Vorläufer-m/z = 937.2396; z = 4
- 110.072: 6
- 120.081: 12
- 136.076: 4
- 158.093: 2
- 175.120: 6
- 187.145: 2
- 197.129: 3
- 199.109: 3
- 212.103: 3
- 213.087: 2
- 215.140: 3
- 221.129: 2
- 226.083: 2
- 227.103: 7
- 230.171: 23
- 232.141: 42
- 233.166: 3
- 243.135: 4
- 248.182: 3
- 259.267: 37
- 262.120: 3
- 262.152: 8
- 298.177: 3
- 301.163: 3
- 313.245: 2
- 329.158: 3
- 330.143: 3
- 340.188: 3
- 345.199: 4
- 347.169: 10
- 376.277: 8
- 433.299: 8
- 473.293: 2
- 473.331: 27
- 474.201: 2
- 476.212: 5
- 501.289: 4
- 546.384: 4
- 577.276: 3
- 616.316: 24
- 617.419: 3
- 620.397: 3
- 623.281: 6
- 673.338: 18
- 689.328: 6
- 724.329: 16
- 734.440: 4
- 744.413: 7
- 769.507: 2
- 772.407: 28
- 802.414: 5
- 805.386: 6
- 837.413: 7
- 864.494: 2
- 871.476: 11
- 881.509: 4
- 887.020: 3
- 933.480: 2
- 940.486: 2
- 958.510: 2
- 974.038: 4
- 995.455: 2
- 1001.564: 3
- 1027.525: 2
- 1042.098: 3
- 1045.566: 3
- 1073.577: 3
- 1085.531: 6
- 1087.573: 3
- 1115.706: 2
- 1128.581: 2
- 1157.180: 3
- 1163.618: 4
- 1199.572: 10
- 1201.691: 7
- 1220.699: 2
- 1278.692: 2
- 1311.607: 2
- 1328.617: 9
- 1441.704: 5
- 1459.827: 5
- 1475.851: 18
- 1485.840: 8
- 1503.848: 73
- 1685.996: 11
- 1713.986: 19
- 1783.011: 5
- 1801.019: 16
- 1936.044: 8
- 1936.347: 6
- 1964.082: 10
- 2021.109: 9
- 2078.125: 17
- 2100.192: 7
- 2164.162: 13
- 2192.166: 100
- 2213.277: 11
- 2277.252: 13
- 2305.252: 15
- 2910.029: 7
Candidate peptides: {"(+229.16)-DGVDGVVSSTK(+229.16)PLSYGGNIIENFTLTFEN(+0.98)GR": "near certain"}
Precursor error: +1.1 ppm
Explained intensity: 71%
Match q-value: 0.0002
From protein: Aminopeptidase AmpS (ampS, P39762)
Species: Bacillus subtilis
Precursor neutral mass: 3744.929 Da
Stretches of unproven order: G2-V3, S9-K11, P12-L13, F23-T24
Peak assignments: 120.081: Imm-F, 136.076: Imm-Y, 158.093: y1-NH3, 175.120: y1, 187.145: int TL-CO, 197.129: int TL-H2O, 215.140: int TL, 230.171: whole tag, 232.141: y2, 243.135: int IE, 262.120: int NF, 298.177: int PLS, 329.158: y3-H2O, 330.143: y3-NH3, 345.199: b1, 347.169: y3, 473.293: a3, 476.212: y4, 501.289: b3, 616.316: b4, 623.281: y5, 673.338: b5, 724.329: y6, 744.413: a6, 772.407: b6, 837.413: y7, 871.476: b7, 958.510: b8, 974.038: b15-NH3 2+, 1027.525: b9-H2O, 1085.531: y9, 1087.573: b18-H2O 2+, 1128.581: b10-H2O, 1199.572: y10, 1328.617: y11, 1441.704: y12, 1475.851: a11, 1485.840: b11-H2O, 1503.848: b11, 1685.996: a13, 1713.986: b13, 1783.011: b14-H2O, 1801.019: b14, 1964.082: b15, 2021.109: b16, 2078.125: b17, 2164.162: a18, 2192.166: b18, 2277.252: a19, 2305.252: b19

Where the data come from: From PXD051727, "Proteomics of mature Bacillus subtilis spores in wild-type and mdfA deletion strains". The analysed material came from Bacillus subtilis PY79. Protease: trypsin. Tandem mass spectra were obtained on Orbitrap Fusion.